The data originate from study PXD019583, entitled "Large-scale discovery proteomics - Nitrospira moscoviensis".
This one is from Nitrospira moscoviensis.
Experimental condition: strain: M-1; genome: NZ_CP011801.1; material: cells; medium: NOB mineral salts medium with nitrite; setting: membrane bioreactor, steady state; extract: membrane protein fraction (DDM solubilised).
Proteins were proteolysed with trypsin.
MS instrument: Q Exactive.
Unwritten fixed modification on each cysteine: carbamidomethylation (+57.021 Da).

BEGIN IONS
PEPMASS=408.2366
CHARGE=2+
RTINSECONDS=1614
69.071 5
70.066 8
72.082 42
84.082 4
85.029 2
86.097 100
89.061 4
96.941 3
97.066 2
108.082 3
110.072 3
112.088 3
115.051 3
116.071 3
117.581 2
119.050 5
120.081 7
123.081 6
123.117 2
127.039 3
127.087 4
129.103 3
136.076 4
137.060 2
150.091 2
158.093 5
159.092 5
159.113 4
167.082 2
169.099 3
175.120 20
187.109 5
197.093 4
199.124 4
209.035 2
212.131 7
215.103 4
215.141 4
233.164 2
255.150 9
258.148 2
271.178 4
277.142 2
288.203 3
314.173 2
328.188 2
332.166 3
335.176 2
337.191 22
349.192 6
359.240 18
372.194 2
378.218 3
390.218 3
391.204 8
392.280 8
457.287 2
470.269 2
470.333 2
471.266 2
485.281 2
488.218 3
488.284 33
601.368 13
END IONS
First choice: DVLEALR (confidence 0.45); else DLVEALR (confidence 0.30)
Two adjacent residues could be the other way round.
Measured neutral mass: 814.459 Da
Peak annotations (first sequence): 72.082 = V immonium, 86.097 = L/I immonium, 112.088 = R-17 immonium, 158.093 = y1-17, 175.120 = y1, 187.109 = a2, 197.093 = b2-18, 215.103 = b2, 271.178 = y2-17, 288.203 = y2, 314.173 = internal LEA, 328.188 = b3, 359.240 = y3, 470.269 = y4-18, 488.284 = y4, 601.368 = y5